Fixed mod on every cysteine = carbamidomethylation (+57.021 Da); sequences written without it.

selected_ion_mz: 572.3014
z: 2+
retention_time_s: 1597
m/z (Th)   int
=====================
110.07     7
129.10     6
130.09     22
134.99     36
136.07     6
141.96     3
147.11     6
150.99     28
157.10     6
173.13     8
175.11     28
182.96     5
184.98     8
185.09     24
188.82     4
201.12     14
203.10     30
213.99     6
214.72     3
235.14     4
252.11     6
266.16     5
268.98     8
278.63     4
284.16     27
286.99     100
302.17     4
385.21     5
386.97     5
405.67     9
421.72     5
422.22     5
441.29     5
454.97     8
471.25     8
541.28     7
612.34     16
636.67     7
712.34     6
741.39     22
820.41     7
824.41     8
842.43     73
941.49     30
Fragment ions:
mz,ion
147.11,y1
612.34,y5
741.39,y6
842.43,y7
421.72,y7^2
941.49,y8
471.25,y8^2
203.10,b2
302.17,b3
129.10,y1-H2O
130.09,y1-NH3
266.16,y2-H2O
824.41,y7-H2O
185.09,b2-H2O
284.16,b3-H2O
385.21,b4-H2O
175.11,a2
173.13,internal TV-CO
201.12,internal TV
110.07,immonium H
What it could be:
1) TTVTESLQHK: 99%
Molecular formula: C48H82N14O18; Calculated monoisotopic mass: 1142.5932 Da; Mass error: -4.3 ppm; Cleavages seen: 5 of 9; Source protein: GON-4-like protein (GON4L, Q3T8J9); Protein positions: 9-18; Species: Homo sapiens; Measured neutral mass: 1142.588 Da; Order not fixed by the main ion series: S6-H9

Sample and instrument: The material is from Homo sapiens. Protein digestion was performed with trypsin. Fragmentation by HCD.